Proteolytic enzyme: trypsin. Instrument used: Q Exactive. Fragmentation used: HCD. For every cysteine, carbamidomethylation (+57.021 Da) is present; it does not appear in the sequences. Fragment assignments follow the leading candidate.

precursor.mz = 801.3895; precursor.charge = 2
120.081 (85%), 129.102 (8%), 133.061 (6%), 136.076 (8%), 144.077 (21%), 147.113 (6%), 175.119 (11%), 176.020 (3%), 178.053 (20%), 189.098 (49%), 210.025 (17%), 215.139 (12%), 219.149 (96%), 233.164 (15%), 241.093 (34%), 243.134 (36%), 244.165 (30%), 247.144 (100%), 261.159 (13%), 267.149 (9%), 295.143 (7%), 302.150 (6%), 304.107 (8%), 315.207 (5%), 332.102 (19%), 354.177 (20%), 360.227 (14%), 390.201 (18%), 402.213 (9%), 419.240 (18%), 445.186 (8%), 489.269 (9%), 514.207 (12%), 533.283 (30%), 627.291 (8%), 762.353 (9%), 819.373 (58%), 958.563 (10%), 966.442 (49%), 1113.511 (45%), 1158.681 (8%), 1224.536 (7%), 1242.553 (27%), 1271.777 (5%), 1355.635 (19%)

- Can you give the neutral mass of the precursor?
  1600.764 Da, which is the difference m/z − 1.00728 multiplied by 2.

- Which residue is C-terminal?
  Residue: arginine (R).

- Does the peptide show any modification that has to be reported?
  No.

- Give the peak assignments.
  [(175.119, "y1 +R"), (419.240, "y3 +PF"), (533.283, "y4 +N"), (762.353, "y6 +ND"), (819.373, "y7 +G"), (966.442, "y8 +F"), (1113.511, "y9 +F"), (1242.553, "y10 +E"), (1355.635, "y11 +L"), (247.144, "b2 +VF"), (360.227, "b3 +L"), (489.269, "b4 +E"), (402.213, "y3-NH3"), (1224.536, "y10-H2O"), (219.149, "a2"), (215.139, "internal-LE-CO"), (233.164, "internal-FL-CO"), (243.134, "internal-LE"), (261.159, "internal-FL"), (267.149, "internal-FF-CO"), (295.143, "internal-FF"), (390.201, "internal-FLE"), (120.081, "immonium F")]

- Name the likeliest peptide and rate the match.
  VFLEFFGNDNPFR
Chance of being right: 99%

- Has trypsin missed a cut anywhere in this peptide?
  No site was missed.